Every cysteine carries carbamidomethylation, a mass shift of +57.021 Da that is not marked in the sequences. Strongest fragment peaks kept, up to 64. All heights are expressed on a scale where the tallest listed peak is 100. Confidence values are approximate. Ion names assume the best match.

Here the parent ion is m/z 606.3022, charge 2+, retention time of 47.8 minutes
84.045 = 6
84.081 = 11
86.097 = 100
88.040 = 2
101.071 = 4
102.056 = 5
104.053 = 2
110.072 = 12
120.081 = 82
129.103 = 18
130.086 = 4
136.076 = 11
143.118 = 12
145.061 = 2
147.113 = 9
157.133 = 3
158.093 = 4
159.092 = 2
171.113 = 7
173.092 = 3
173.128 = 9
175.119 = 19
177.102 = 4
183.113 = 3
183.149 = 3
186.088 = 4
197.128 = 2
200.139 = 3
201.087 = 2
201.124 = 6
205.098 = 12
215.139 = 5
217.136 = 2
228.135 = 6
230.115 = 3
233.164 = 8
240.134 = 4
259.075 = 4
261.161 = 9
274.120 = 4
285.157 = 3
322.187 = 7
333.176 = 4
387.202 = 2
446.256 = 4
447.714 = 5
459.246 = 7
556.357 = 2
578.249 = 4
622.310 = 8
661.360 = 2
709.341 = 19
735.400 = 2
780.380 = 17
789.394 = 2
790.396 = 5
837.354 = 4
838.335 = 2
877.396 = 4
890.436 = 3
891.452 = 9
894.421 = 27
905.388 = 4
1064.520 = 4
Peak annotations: y1 175.119, y2 322.187, y3 459.246, y4 622.310, y5 709.341, y6 780.380, y7 894.421, y7(2+) 447.714, y9 1064.520, b2 205.098, y1-NH3 158.093, y7-NH3 877.396, a2 177.102, internal GI-CO 143.118, internal GI 171.113, internal NA 186.088, internal IN-CO 200.139, internal IN 228.135, internal GIN 285.157, immonium L/I 86.097, immonium H 110.072, immonium F 120.081, immonium Y 136.076
Top hit: FGINASYHFR
ID confidence: 99%
Calculated monoisotopic mass: 1210.5883 Da
Precursor mass error: +1.2 ppm
Intensity explained: 68%
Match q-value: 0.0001
From protein: Outer membrane protein beta-barrel domain-containing protein (MXAN_7317, Q1CVZ3)
Organism: Myxococcus xanthus
Measured neutral mass: 1210.590 Da
Residues whose order the peaks leave open: none

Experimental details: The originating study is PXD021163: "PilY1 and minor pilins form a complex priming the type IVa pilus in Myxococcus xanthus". Species sampled: Myxococcus xanthus DK 1622. The peptides result from digestion with trypsin. Tandem mass spectra were obtained on Q Exactive.